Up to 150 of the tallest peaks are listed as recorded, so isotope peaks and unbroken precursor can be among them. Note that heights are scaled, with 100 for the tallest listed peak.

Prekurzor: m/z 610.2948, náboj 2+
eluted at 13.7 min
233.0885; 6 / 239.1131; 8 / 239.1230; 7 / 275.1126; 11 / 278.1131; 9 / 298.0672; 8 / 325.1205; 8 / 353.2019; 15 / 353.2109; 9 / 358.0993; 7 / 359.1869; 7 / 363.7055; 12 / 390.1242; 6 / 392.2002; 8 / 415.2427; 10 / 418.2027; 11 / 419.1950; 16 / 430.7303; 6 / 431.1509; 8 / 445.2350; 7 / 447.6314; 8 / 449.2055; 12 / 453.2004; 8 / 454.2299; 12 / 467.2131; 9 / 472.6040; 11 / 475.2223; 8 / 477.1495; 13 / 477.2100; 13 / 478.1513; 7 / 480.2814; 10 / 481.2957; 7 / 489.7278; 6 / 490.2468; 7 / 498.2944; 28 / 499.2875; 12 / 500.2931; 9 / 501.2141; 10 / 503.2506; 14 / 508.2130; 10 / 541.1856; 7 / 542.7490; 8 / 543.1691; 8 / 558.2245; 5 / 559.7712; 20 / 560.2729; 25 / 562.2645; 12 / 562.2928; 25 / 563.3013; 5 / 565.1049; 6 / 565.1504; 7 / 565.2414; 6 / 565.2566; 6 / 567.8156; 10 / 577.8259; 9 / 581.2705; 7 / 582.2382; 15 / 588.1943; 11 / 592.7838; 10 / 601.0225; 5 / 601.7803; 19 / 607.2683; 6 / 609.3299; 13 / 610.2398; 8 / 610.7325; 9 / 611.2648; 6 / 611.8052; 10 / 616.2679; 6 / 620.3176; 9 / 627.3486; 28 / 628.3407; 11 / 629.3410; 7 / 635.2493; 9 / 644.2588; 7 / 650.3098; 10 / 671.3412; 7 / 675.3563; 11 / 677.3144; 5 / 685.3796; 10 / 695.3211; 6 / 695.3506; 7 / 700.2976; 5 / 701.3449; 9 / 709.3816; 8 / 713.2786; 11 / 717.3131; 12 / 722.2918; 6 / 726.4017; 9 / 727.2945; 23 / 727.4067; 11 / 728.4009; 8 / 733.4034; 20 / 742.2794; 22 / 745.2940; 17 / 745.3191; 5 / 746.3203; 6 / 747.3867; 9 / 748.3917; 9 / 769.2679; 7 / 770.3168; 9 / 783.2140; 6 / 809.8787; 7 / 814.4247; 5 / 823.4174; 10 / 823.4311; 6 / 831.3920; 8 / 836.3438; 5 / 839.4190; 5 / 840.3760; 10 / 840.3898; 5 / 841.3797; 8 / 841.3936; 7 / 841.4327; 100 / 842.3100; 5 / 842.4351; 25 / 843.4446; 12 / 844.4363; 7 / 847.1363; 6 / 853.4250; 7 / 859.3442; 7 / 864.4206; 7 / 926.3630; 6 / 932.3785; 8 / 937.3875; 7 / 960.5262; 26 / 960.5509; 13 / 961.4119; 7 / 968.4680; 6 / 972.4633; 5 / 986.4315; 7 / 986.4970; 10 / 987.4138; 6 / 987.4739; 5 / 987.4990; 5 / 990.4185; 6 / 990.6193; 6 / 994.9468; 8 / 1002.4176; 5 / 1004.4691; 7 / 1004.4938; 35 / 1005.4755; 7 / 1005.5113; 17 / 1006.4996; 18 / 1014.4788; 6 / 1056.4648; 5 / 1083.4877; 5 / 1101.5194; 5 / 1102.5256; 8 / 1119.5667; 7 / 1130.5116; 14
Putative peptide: TNYDVEHTIK, 99%
Precursor mass error: -10.7 ppm | Backbone bonds with an ion: 7 of 9 | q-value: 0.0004 | Measured neutral mass: 1218.575 Da | Order not fixed by the main ion series: T8-K10
Explained peaks:
- y6++, 363.7055
- b4-NH3, 477.1495
- b4-NH3 isotope, 478.1513
- y4-H2O, 480.2814
- y4, 498.2944
- y9++, 559.7712
- y9++ isotope, 560.2729
- precursor-NH3++, 601.7803
- y5, 627.3486
- y6-NH3, 709.3816
- b6, 722.2918
- y6, 726.4017
- y7-H2O, 823.4174
- y7, 841.4327
- b7-NH3, 842.3100
- y7 isotope, 842.4351
- y7 2nd isotope, 843.4446
- b7, 859.3442
- y8-H2O, 986.4970
- y8-NH3, 987.4739
- y8-H2O isotope, 987.4990
- y8, 1004.4938
- b9-NH3, 1056.4648
- y9-NH3, 1101.5194

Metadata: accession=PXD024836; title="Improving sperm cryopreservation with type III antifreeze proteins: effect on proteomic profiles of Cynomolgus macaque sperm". Recorded for this sample: organism: Macaca fascicularis; material: sperm. Enzymatic digestion was performed using trypsin. Acquisition instrument: timsTOF Pro.